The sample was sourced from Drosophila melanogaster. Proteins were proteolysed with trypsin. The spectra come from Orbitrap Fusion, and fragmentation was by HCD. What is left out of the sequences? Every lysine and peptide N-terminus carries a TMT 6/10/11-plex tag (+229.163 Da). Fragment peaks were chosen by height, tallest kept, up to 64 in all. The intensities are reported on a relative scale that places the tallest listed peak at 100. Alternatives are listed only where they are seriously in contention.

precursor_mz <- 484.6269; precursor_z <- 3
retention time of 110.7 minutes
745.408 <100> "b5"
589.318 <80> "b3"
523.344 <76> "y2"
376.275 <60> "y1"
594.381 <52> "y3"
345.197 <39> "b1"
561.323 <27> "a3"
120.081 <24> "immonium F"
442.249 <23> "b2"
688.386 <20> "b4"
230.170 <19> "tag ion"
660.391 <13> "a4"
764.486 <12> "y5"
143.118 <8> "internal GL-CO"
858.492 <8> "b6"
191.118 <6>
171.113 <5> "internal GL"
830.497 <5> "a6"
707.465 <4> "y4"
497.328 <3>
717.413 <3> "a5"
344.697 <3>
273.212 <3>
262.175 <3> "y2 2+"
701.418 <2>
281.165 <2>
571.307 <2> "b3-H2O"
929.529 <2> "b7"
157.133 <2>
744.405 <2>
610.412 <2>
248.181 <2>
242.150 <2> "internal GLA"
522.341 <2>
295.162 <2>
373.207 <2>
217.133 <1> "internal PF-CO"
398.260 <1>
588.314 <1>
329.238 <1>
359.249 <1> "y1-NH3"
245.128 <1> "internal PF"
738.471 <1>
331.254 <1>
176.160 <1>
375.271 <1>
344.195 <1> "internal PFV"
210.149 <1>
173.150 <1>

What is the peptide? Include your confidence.
1. DPFVGLAFK - 99%

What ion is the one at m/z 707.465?
m/z 707.465 = y4; the last 4 residues (LAFK), charge 1+.

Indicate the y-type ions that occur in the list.
y1, y2, y3, y4 and y5.

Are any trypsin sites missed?
It has none.